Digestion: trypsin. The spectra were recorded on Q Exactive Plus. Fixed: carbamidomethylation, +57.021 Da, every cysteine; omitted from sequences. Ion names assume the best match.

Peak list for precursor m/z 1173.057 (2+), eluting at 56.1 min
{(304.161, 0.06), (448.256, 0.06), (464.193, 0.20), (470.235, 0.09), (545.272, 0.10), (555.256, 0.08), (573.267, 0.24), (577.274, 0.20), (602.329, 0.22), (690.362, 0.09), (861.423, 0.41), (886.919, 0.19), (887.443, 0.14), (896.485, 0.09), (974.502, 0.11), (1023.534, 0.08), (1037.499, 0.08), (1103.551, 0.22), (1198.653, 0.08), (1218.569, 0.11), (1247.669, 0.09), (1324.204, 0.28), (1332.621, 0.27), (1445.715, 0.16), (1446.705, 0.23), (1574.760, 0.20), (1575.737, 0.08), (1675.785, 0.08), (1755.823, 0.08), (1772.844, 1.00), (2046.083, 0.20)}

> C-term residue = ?
That is arginine (R).

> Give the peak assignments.
y2 304.161
y3 464.193
y4 577.274
y5 690.362
y7 861.423
y8 974.502
y9 1103.551
y10 1218.569
y11 1332.621
y12 1445.715
y13 1574.760
y14 1675.785
y15 1772.844
y15 2+ 886.919
y18 2+ 1037.499
b6 573.267
y15-NH3 1755.823
b6-H2O 555.256
a6 545.272

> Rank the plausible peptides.
- VGDGPFPTELNDEIGNILCER | high, 99%

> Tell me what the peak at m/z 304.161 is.
m/z: 304.161 | Ion: y2 | Description: the last 2 residues (ER), charge 1+

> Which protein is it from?
Adenylosuccinate synthetase (NEZAVI_LOCUS3802, A0A9P0EAX0), residues 281 to 301.

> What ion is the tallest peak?
The m/z 1772.844 peak is y15, meaning the last 15 residues (PTELNDEIGNILCER), charge 1+.

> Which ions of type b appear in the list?
b6.